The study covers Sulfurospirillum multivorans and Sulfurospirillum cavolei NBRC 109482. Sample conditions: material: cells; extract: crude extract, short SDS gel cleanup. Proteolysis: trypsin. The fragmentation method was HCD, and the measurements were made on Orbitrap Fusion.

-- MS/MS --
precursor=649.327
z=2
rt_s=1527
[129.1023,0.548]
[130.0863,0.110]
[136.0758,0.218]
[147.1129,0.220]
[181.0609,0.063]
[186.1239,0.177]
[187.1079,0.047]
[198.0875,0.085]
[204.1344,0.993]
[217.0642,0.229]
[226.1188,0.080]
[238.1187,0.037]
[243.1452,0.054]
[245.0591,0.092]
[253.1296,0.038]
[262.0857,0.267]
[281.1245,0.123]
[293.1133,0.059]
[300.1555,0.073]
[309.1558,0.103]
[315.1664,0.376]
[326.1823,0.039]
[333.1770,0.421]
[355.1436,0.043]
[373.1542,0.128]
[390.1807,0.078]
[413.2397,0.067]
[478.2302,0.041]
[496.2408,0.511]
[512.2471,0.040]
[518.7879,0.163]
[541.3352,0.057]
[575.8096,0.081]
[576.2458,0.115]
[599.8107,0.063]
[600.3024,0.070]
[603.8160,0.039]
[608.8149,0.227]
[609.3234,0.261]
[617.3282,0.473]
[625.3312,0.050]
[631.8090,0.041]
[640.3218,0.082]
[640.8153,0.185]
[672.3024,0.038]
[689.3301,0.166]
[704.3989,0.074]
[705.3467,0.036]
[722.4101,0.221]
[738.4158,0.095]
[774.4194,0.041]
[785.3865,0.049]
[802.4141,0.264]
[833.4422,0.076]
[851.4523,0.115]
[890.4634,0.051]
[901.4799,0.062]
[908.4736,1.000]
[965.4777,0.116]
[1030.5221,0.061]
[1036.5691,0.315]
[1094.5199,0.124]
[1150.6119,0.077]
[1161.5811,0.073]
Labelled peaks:
129.10 → y1-18
130.09 → y1-17
136.08 → immonium Y
147.11 → y1
186.12 → y2-18
187.11 → y2-17
198.09 → b2-64
204.13 → y2
243.15 → internal NK
245.06 → b2-17
262.09 → b2
293.11 → internal YE
300.16 → internal GEL
315.17 → y3-18
326.18 → b3-64
333.18 → y3
373.15 → b3-17
390.18 → b3
413.24 → internal GELL
478.23 → y4-18
496.24 → y4
512.25 → b5-64
518.79 → y9^2
575.81 → y10^2
576.25 → b5
609.32 → y5
617.33 → precursor-64^2
625.33 → b6-64
640.32 → precursor-18^2
640.82 → precursor-17^2
672.30 → b6-17
689.33 → b6
704.40 → y6-18
722.41 → y6
738.42 → b7-64
774.42 → a7
785.39 → b7-17
802.41 → b7
833.44 → y7-18
851.45 → y7
890.46 → y8-18
901.48 → b8-64
908.47 → y8
965.48 → b8
1030.52 → b9-64
1036.57 → y9
1094.52 → b9
1150.61 → y10
ID: M(ox)NKGELLYEGK
Match confidence: very high, 99%
Modified residues: oxidation on M1
Molecular formula: C56H92N14O19S
Calculated mass: 1296.6384 Da
Bonds covered: 10 of 10
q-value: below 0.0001
From protein: Phosphoribosylaminoimidazole-succinocarboxamide synthase (purC, A0AA86AMZ5)
Position in protein: 1-11
Protein's organism: Sulfurospirillum multivorans
Order taken from the database: none